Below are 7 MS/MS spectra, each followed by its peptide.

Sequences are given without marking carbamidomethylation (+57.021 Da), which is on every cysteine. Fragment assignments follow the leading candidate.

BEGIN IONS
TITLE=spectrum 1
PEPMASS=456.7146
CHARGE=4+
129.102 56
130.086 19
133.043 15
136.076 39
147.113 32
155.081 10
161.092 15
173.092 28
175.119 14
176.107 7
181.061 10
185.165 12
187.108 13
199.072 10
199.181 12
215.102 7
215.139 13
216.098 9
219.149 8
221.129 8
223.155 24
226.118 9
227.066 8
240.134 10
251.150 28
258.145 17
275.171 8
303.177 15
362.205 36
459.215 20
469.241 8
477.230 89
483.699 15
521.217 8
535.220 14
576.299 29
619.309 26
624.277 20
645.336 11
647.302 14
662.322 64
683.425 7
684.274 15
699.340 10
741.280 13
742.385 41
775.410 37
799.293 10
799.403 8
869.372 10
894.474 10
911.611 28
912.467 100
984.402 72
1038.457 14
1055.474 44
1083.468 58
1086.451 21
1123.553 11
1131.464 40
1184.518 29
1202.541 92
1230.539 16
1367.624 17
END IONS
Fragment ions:
- y1+, 147.113
- y2+, 275.171
- y3+, 362.205
- y4+, 477.230
- y5+, 576.299
- y8++, 469.241
- y1-H2O+, 129.102
- y1-NH3+, 130.086
- y2-NH3+, 258.145
- y3-NH3++, 173.092
- y4-H2O+, 459.215
- b2-H2O+, 227.066
- b6-H2O+, 741.280
- b7-H2O+, 869.372
- b8-H2O+, 984.402
- b9-H2O+, 1083.468
- b10-H2O+, 1230.539
First choice: EDENRDKDVFVDSQK 0.90
Elemental formula: C75H118N22O31

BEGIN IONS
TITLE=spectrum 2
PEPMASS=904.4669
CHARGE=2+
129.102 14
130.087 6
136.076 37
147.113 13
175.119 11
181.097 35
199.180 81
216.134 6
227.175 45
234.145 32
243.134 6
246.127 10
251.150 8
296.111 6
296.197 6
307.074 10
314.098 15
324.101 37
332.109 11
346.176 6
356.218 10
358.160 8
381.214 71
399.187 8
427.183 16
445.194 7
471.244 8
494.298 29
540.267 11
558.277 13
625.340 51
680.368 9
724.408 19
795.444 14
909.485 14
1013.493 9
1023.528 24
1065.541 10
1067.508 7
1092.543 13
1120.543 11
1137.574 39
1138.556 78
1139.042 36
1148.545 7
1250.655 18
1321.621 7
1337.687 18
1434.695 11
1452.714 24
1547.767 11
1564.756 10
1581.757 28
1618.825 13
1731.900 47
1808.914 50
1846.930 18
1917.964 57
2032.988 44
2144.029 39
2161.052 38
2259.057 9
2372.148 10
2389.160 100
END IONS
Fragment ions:
- y1+, 147.113
- y2+, 234.145
- y3+, 381.214
- y4+, 494.298
- y5+, 625.340
- y6+, 724.408
- y7+, 795.444
- y8+, 909.485
- y9+, 1023.528
- y10+, 1137.574
- y11+, 1250.655
- y12+, 1337.687
- y13+, 1452.714
- y14+, 1581.757
- b2+, 227.175
- b3+, 356.218
- b4+, 471.244
- b5+, 558.277
- b9+, 1013.493
- y1-H2O+, 129.102
- y1-NH3+, 130.087
- y2-H2O+, 216.134
- y10-NH3+, 1120.543
- y13-H2O+, 1434.695
- b5-H2O+, 540.267
- b10-NH3+, 1067.508
- a2+, 199.180
- int. IE, 243.134
- int. EDS-H2O, 314.098
- int. EDS, 332.109
- int. IED, 358.160
- int. IEDS, 445.194
First choice: LIEDSINNNAVMIFSK 0.99
Elemental formula: C79H130N20O26S

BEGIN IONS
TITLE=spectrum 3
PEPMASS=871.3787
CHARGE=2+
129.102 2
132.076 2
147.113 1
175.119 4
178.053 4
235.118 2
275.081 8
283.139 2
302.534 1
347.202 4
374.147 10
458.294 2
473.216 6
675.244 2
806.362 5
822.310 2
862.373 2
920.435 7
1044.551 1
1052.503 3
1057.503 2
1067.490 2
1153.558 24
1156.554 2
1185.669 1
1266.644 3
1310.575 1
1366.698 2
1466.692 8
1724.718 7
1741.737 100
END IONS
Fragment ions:
- y1+, 175.119
- y7+, 920.435
- y8+, 1067.490
- y10+, 1310.575
- y11+, 1466.692
- b5+, 675.244
- b6+, 822.310
- y6-NH3+, 806.362
- precursor-H2O++, 862.373
- precursor+, 1741.737
First choice: CDRNEFPGNQWYR 0.90
Elemental formula: C75H104N24O23S

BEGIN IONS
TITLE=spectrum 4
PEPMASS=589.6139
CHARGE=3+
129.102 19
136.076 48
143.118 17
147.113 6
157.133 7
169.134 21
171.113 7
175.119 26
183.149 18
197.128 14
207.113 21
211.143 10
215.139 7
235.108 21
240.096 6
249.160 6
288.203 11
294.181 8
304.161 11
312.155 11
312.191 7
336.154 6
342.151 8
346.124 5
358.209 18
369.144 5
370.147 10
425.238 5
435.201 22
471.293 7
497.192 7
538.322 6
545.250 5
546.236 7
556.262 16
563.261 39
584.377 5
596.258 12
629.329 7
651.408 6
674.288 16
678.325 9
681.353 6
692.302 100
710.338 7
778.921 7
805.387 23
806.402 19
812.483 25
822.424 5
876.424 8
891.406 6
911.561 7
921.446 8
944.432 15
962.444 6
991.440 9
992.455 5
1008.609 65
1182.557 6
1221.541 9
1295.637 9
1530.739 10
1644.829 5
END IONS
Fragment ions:
- y1+, 175.119
- y2+, 304.161
- y3+, 435.201
- y4+, 563.261
- y5+, 692.302
- y6+, 805.387
- y7+, 876.424
- y8+, 991.440
- y10+, 1221.541
- b2+, 235.108
- b3+, 336.154
- b8+, 891.406
- b9+, 962.444
- y4-H2O+, 545.250
- y4-NH3+, 546.236
- y5-H2O+, 674.288
- b6-H2O+, 629.329
- b9-H2O+, 944.432
- a2+, 207.113
- int. PL-CO, 183.149
- int. LT-H2O, 197.128
- int. PL, 211.143
- int. LT, 215.139
- int. TPL-H2O, 294.181
- int. TPL, 312.191
- int. TED, 346.124
- int. PLTED, 556.262
- Y immonium, 136.076
First choice: YATPLTEDAIEQMER 0.99
Elemental formula: C75H119N19O28S

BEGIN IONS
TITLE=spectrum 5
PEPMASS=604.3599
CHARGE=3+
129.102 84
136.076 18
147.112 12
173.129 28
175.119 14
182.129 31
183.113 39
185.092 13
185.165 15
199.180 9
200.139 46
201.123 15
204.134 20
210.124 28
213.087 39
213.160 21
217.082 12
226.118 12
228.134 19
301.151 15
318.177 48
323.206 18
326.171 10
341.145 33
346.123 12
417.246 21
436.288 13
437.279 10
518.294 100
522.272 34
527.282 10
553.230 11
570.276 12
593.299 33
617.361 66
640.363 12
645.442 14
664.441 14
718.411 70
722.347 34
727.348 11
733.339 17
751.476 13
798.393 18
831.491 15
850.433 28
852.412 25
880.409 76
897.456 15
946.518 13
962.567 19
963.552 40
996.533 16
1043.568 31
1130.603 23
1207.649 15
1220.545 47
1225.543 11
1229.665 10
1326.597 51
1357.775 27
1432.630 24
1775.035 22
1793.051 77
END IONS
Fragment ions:
- y1+, 147.112
- y2+, 204.134
- y3+, 318.177
- y4+, 417.246
- y5+, 518.294
- y6+, 617.361
- y7+, 718.411
- y8+, 831.491
- y9+, 946.518
- y10+, 1043.568
- y11+, 1130.603
- y12+, 1229.665
- y13+, 1357.775
- b2+, 228.134
- y1-H2O+, 129.102
- y3-NH3+, 301.151
- b2-H2O+, 210.124
- b3-H2O+, 323.206
- b4-H2O+, 436.288
- b4-NH3+, 437.279
- b6-NH3+, 664.441
- b7-NH3+, 751.476
- b9-H2O+, 962.567
- b9-NH3+, 963.552
- a2+, 200.139
- int. TV-CO, 173.129
- int. TV-H2O, 183.113
- int. SP, 185.092
- int. VI-CO, 185.165
- int. TV, 201.123
- int. PD, 213.087
- int. VI, 213.160
- int. PDL, 326.171
First choice: QVIIKVSPDLTVTVNGK 0.99
Elemental formula: C81H143N21O25

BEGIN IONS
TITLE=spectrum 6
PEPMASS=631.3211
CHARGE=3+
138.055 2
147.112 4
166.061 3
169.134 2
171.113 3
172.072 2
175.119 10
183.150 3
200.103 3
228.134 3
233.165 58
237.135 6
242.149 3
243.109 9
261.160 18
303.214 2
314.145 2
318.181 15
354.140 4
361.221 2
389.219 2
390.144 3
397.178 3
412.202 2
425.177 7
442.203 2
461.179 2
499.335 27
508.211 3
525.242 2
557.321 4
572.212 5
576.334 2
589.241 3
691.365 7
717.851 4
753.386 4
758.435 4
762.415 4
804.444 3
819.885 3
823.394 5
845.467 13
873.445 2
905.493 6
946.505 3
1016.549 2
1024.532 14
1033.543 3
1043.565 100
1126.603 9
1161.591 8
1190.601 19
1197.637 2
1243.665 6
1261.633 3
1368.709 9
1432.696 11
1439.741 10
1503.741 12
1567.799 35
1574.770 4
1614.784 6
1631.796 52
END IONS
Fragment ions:
- y1+, 175.119
- y2+, 303.214
- y4+, 499.335
- y6+, 758.435
- y7+, 845.467
- y8+, 946.505
- y9+, 1043.565
- y10+, 1190.601
- y11+, 1261.633
- y13+, 1432.696
- y14+, 1503.741
- y15+, 1574.770
- y16+, 1631.796
- b2+, 261.160
- b3+, 318.181
- b4+, 389.219
- y10-CH4SO+, 1126.603
- y11-CH4SO+, 1197.637
- y13-CH4SO+, 1368.709
- y14-CH4SO+, 1439.741
- y16-CH4SO+, 1567.799
- y16-NH3+, 1614.784
- a2+, 233.165
- a4+, 361.221
- int. LG, 171.113
- int. GN, 172.072
- int. GAA, 200.103
- int. LGA, 242.149
- int. AGN, 243.109
- int. AAGN, 314.145
- int. GNAM[Oxidation], 390.144
First choice: FLGAAGNAM[Oxidation]PTSCVPVKR 0.99
Elemental formula: C81H134N24O24S2

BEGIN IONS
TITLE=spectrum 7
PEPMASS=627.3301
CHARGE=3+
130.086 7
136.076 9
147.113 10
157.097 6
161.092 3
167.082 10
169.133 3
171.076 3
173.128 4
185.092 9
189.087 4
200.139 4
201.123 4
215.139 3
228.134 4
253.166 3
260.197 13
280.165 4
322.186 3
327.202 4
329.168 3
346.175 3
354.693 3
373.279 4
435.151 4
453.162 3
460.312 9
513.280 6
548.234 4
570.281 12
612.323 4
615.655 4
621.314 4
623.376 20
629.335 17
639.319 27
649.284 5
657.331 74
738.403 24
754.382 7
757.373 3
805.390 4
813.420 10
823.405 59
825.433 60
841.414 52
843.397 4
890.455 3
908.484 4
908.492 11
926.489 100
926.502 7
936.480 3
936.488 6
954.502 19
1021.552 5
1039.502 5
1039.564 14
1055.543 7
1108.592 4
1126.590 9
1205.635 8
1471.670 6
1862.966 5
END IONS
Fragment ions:
- y1+, 147.113
- y2+, 260.197
- y3+, 373.279
- y4+, 460.312
- y5+, 623.376
- y6+, 738.403
- y7+, 825.433
- y8+, 926.489
- y9+, 1039.564
- y10+, 1126.590
- y11++, 612.323
- b4+, 513.280
- b6+, 657.331
- b6++, 329.168
- b7+, 754.382
- b8+, 841.414
- b9+, 954.502
- b10+, 1055.543
- y1-NH3+, 130.086
- y8-H2O+, 908.484
- y9-H2O+, 1021.552
- y10-H2O+, 1108.592
- y11-H2O+, 1205.635
- b2-NH3+, 253.166
- b6-H2O+, 639.319
- b8-H2O+, 823.405
- b9-H2O+, 936.488
- a6+, 629.335
- a8+, 813.420
- a9+, 926.502
- int. SP-CO, 157.097
- int. TS-CO, 161.092
- int. SP-H2O, 167.082
- int. TS-H2O, 171.076
- int. SL-CO, 173.128
- int. SP, 185.092
- int. TS, 189.087
- int. SL, 201.123
- int. LT, 215.139
- int. SDYS, 453.162
- Y immonium, 136.076
First choice: LRNEGSPSLTSDYSILK 0.99
Elemental formula: C81H134N22O29

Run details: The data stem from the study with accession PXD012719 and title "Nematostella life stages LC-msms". Sample: Nematostella vectensis. The study compares proteomes, especially toxin abundances, across life stages of the sea anemone Nematostella vectensis. Unfertilized eggs (4 replicates) were re-run separately from other stages to avoid carry-over of abundant adult toxins, and one adult female sample was re-run for comparability with the earlier dataset. Enzymatic digestion was performed using trypsin. Data were collected on Q Exactive. The peak lists were processed by MaxQuant, which moves fragments of known charge to their 1+ m/z.